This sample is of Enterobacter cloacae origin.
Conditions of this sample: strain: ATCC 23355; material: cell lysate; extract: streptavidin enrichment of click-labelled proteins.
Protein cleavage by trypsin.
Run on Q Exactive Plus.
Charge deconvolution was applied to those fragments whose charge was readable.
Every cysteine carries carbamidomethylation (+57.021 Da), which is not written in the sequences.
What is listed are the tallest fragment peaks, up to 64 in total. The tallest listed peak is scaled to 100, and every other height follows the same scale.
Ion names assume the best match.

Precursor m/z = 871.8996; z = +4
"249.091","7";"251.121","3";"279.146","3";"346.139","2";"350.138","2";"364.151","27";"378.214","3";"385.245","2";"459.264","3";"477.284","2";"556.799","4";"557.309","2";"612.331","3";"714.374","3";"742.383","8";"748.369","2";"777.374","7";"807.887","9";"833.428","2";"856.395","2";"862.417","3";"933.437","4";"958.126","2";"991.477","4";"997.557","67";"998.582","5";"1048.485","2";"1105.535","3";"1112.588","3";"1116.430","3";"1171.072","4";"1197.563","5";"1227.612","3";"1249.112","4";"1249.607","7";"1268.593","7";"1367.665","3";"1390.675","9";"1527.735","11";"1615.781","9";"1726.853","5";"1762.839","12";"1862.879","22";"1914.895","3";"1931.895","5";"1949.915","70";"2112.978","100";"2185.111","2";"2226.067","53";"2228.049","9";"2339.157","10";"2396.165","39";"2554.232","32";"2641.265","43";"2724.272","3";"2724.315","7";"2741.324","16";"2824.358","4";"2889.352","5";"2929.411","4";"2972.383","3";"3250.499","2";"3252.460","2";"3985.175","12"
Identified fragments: int TM(+15.99) (249.091), b3-H2O (346.139), int TM(+15.99)T (350.138), b3 (364.151), int TGLL (385.245), y4 (459.264), y10^2+ (556.799), y7 (742.383), y14^2+ (807.887), y9 (997.557), y18-NH3^2+ (1048.485), y10 (1112.588), y11 (1227.612), y22^2+ (1249.112), y22^2+ isotope (1249.607), y12 (1390.675), y13 (1527.735), y16 (1862.879), y17-H2O (1931.895), y17 (1949.915), y18 (2112.978), y19 (2226.067), y20 (2339.157), y21 (2396.165), y23 (2554.232), y24 (2641.265), y25-H2O (2724.315), y26 (2889.352), y27-H2O (2972.383), y29-H2O (3250.499)
Best candidate: SEFMTM(+15.99)TSGTGLLYSTFSHYDDVRPGEVGQR 75%; SEFM(+15.99)TMTSGTGLLYSTFSHYDDVRPGEVGQR 25%
Positional isomers that this scan does not fully resolve.
Neutral mass: 3483.569 Da